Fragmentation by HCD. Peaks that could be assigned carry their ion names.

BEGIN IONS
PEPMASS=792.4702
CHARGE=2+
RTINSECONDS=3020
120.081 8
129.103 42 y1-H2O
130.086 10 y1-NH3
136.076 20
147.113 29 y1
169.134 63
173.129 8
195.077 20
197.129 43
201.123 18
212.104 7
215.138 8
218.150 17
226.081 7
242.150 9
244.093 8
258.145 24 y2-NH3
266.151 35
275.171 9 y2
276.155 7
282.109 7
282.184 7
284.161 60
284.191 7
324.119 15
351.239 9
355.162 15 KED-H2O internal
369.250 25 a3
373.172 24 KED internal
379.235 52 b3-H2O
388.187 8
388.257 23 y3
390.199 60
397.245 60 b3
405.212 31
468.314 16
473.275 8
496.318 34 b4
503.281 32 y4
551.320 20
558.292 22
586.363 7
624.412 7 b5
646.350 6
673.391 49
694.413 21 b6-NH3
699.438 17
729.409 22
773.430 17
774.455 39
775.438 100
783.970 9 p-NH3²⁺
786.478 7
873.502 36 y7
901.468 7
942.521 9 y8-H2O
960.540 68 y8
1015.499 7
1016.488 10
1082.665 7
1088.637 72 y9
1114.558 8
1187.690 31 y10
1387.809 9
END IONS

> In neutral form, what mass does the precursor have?
The m/z less the proton mass (1.00728), all multiplied by 2, is 1582.926 Da.

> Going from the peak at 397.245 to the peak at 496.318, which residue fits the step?
Difference 99.073, in line with valine (V) (residue mass 99.068).

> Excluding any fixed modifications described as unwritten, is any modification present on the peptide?
Yes. The peptide carries the following: acetylation on the N-terminus.

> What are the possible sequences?
[Acetyl]-LLQVKSLKEDLQK
Assignment confidence: secure

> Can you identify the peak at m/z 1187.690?
m/z 1187.690 is assigned as y10, that is, the last 10 residues (VKSLKEDLQK), charge 1+.